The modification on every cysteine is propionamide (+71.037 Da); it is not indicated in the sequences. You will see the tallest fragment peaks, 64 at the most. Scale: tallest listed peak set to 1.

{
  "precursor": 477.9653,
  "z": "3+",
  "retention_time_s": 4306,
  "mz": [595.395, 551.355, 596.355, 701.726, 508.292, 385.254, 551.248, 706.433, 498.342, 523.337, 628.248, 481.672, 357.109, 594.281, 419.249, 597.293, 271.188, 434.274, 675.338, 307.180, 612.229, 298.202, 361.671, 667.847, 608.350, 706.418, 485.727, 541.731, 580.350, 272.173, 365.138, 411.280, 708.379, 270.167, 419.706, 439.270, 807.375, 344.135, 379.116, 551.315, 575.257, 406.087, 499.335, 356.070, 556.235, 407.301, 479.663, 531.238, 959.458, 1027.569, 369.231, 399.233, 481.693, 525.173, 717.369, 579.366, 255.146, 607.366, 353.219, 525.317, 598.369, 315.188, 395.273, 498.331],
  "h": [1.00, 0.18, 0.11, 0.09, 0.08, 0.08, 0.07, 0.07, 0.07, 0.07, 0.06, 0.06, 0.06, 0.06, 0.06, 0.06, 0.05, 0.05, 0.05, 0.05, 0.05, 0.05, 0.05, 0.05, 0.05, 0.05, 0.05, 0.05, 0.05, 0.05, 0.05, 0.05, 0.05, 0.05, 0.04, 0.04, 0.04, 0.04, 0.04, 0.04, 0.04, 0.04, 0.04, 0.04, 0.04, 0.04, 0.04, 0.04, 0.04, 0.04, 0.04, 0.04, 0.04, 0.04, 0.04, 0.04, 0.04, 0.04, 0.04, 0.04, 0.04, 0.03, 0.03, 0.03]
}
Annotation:
| m/z | ion |
|---|---|
| 272.173 | y2 +PR |
| 385.254 | y3 +I |
| 498.342 | y4 +L |
| 595.395 | y5 +P |
| 298.202 | y5^2 |
| 315.188 | b2 +WK |
| 525.317 | b4 +PL |
| 596.355 | b5 +A |
| 419.249 | b7^2 +LQ |
| 255.146 | y2-17 |
| 706.418 | y6-17 |
| 508.292 | b4-17 |
Sequence: WKPLALQPLIPR
Probability correct: 0.99
Modifications: none | Monoisotopic mass: 1430.8762 Da | Intensity explained: 39% | Cleavages seen: 7 of 11 | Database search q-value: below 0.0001 | Neutral mass: 1430.874 Da

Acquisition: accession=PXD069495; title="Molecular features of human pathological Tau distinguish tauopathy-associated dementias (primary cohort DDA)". The sample was sourced from Homo sapiens. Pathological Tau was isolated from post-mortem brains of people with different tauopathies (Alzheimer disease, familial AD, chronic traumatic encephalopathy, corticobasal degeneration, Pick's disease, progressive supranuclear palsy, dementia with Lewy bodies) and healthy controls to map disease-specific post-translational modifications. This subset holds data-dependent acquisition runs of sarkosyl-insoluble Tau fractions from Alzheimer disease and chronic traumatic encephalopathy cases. The protease here was trypsin. Spectra were acquired on timsTOF Pro.